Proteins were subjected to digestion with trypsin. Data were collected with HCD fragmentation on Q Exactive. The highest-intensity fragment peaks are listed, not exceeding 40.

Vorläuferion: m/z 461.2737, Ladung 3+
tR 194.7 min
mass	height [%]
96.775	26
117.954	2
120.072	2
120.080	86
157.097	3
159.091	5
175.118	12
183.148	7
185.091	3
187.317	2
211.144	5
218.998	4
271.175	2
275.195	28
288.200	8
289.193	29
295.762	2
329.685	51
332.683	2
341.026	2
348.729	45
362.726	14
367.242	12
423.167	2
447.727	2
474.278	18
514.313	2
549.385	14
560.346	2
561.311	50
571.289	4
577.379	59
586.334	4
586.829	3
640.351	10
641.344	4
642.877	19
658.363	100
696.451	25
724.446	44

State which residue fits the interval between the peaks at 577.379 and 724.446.
The step is 147.067; phenylalanine (F) has residue mass 147.068 and matches it.

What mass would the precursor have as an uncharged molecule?
The calculation (m/z − 1.00728) × 3 returns 1380.799 Da.

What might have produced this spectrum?
PLRPLFPSWLR
Confidence: confident, 99%

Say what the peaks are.
658.36 -> y_5; 120.08 -> immonium F; 577.38 -> b_5; 329.69 -> y_5 2+; 561.31 -> y_4; 724.45 -> b_6; 289.19 -> b_5 2+; 696.45 -> a_6; 642.88 -> y_10 2+; 474.28 -> y_3; 362.73 -> b_6 2+; 549.39 -> a_5; 175.12 -> y_1; 367.24 -> b_3; 640.35 -> y_5-H2O; 288.20 -> y_2; 183.15 -> a_2; 159.09 -> immonium W; 211.14 -> b_2; 586.33 -> y_9 2+; 185.09 -> internal PS; 157.10 -> internal PS-CO; 560.35 -> b_5-NH3; 271.18 -> y_2-NH3; 514.31 -> internal RPLF

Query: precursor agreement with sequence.
The theoretical m/z is 461.2750, which gives an error of -2.7 ppm.

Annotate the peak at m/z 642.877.
At m/z 642.877 the ion is y_10 2+, which denotes the last 10 residues (LRPLFPSWLR), charge 2+.

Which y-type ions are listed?
y1, y2, y3, y4, y5, y9 and y10.

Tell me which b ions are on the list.
b2, b3, b5 and b6.